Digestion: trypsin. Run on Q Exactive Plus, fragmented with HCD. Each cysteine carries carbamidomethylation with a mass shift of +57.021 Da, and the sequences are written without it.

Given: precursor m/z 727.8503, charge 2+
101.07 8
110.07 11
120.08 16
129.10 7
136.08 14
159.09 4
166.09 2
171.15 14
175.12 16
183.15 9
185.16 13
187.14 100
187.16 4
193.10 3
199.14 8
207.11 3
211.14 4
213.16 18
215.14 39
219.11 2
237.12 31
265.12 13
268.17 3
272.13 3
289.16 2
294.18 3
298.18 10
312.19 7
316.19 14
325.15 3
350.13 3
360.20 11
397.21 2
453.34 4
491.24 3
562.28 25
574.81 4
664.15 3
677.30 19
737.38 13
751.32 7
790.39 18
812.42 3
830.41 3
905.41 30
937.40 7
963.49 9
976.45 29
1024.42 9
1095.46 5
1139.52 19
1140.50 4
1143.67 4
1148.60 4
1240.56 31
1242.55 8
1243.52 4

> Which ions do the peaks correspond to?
{"136.08": "imm Y", "175.12": "y1", "187.14": "a2", "215.14": "b2", "237.12": "TY-CO internal", "265.12": "TY internal", "272.13": "y2-NH3", "289.16": "y2", "298.18": "b3-H2O", "316.19": "b3", "350.13": "YAD internal", "360.20": "y3", "491.24": "y4", "562.28": "y5", "677.30": "y6", "790.39": "y7", "905.41": "y8", "976.45": "y9", "1139.52": "y10", "1240.56": "y11"}

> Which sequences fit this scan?
TITYADLDAMANR
ID confidence: very high, 99%
Could also be: nothing close

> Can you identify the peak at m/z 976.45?
The ion y9 accounts for m/z 976.45: the last 9 residues (ADLDAMANR), charge 1+.

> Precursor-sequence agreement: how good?
Calc. m/z 727.8508, error -0.7 ppm.

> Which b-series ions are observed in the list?
b2 and b3.